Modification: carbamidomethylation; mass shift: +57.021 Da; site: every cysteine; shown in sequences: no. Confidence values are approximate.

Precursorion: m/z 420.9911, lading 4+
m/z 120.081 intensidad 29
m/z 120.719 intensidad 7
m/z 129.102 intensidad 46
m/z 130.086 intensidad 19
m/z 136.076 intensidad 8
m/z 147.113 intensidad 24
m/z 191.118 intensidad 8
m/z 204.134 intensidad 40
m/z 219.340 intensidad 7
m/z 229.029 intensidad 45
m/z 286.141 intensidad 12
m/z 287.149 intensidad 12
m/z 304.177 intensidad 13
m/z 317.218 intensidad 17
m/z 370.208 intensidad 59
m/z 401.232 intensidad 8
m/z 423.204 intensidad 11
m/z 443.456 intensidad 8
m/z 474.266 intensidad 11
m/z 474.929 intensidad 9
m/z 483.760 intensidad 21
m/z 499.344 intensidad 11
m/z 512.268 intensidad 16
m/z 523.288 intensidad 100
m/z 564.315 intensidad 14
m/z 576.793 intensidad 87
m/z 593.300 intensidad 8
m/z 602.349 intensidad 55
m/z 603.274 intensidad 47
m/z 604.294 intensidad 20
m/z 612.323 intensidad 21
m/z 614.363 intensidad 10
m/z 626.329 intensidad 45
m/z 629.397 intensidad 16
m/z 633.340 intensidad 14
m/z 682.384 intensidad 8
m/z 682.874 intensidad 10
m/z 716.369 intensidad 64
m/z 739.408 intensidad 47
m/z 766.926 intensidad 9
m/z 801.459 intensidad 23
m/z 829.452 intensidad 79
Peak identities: {"imm F": 120.081, "y1-H2O": 129.102, "y1-NH3": 130.086, "y1": 147.113, "y2": 204.134, "internal GEV": 286.141, "internal FR": 304.177, "y3": 317.218, "y7(2+)": 370.208, "internal FRP": 401.232, "y13(3+)": 474.266, "y14(3+)": 523.288, "y6": 602.349, "b11(2+)": 633.340, "b12(2+)": 682.874, "b6": 716.369, "y7": 739.408, "a7": 801.459, "b7": 829.452}
Matches:
1. IFRPSDLIHGEVLGK: 99%
Modifications: none
Error: -0.4 ppm
From protein: LIM domain kinase 1 (LIMK1, P53667)
Protein's organism: Homo sapiens
Observed mass: 1679.935 Da
Residues whose order the peaks leave open: R3-D6, G10-E11

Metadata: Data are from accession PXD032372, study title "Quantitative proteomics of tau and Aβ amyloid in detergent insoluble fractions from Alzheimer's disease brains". The sample is from Homo sapiens. The sample: material: frontal cortex; clinical group: Alzheimer's disease. The protease here was trypsin. Spectra were acquired by HCD fragmentation; the instrument was Orbitrap Eclipse.